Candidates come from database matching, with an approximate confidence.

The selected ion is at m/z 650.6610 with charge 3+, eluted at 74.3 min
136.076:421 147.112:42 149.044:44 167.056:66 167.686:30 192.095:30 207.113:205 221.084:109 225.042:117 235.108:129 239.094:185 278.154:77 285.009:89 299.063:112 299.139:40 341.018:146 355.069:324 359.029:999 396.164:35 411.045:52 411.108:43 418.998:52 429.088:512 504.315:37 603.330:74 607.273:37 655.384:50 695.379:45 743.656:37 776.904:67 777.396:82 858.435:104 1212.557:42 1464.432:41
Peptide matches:
1. YAYYDTERIGVDLIMK (probable, 90%)
Modifications: none
Formula: C89H136N20O27S
Error: +0.4 ppm
Explained intensity: 25%
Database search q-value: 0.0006
Protein match: Eukaryotic translation initiation factor 3 subunit F (Eif3f, Q9DCH4)
Location: 243-258
Taxon: Mus musculus
Neutral mass: 1948.961 Da
Order not fixed by the main ion series: Y1-A2, D5-D12
Fragment ions: 136.076 = imm(Y), 147.112 = y1, 207.113 = a2, 235.108 = b2, 278.154 = y2, 504.315 = y4, 695.379 = y12^2, 776.904 = y13^2, 858.435 = y14^2

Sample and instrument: Species of origin: Mus musculus. Recorded for this sample: strain: NRAS-mutated mouse melanoma cells; material: cultured melanoma cells; medium: HAM F-12 with 10% fetal bovine serum; extract: anti-ARAF immunoprecipitation, on-bead tryptic digest. Proteolysis: trypsin. The measurements used Q Exactive HF-X as the mass spectrometer and HCD for fragmentation.